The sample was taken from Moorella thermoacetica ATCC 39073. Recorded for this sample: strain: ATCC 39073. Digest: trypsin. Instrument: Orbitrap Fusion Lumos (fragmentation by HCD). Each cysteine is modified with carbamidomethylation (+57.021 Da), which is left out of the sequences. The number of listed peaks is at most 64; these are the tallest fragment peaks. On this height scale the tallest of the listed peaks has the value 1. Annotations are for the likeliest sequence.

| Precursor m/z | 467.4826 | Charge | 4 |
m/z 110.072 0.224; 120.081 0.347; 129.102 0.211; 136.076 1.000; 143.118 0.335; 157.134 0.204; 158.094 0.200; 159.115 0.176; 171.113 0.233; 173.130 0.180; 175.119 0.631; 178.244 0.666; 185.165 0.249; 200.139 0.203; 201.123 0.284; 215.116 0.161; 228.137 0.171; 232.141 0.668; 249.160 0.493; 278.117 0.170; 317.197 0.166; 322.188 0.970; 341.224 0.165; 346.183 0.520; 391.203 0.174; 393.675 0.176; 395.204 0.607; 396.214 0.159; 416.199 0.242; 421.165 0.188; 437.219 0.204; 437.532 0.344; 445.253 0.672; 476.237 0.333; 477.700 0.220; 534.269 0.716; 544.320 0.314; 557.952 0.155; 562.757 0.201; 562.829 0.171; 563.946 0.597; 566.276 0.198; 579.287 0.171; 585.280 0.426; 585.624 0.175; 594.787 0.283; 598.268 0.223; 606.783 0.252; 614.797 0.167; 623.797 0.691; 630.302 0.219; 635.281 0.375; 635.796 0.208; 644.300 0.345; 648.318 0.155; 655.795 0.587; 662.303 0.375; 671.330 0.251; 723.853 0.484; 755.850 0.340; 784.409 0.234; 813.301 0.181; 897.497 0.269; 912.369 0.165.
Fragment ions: 175.119 -> y(1) +R; 232.141 -> y(2) +G; 346.183 -> y(3) +N; 445.253 -> y(4) +V; 544.320 -> y(5) +V; 655.795 -> y(12)^2+; 755.850 -> y(14)^2+ +SI; 171.113 -> b(2) +LG; 158.094 -> y(1)-17; 215.116 -> y(2)-17; 598.268 -> y(11)-18^2+; 623.797 -> y(12)-64^2+; 723.853 -> y(14)-64^2+; 143.118 -> a(2)
Ranked matches:
1. LGSVSIPM(+15.99)DVAAQVVNGR plus a calcium ion in place of two protons (+37.947 Da), site not determined (prob. 40%)
2. anything else (prob. 60%)